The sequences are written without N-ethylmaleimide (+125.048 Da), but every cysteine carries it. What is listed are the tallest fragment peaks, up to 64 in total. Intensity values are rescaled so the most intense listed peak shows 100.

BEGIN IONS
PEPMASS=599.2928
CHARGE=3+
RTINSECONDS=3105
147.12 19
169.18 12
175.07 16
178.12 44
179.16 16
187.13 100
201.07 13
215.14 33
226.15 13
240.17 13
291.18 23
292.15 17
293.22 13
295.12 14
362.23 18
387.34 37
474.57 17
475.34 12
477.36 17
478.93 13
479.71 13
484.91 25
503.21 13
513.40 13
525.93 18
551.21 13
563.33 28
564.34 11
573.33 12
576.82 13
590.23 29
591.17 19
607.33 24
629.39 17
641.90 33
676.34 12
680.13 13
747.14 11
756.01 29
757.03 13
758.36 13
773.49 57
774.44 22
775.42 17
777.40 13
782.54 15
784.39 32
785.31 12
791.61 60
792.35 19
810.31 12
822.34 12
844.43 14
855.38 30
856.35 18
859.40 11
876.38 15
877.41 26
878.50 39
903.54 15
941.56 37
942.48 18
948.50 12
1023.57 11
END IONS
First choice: DVACGANHTLVLDSQK 99%
PTMs: only the fixed ones | Precursor mass error: -0.3 ppm | Backbone bonds with an ion: 8 of 15 | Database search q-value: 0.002
Marked peaks: 147.12 is y1 +K | 362.23 is y3 +SQ | 477.36 is y4 +D | 590.23 is y5 +L | 903.54 is y8 +TLV | 641.90 is y12^2+ | 756.01 is y13^2+ +C | 791.61 is y14^2+ +A | 215.14 is b2 +DV | 187.13 is a2

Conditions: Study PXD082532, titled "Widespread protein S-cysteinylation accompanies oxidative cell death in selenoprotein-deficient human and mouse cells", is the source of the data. Species in the dataset: Homo sapiens and Mus musculus. Experimental condition: extract: in-gel tryptic digest. Digestion was done with trypsin. Spectra were acquired by HCD fragmentation; the instrument was Orbitrap Fusion Lumos. Fragments were measured at unit resolution, so match them within 0.5 m/z.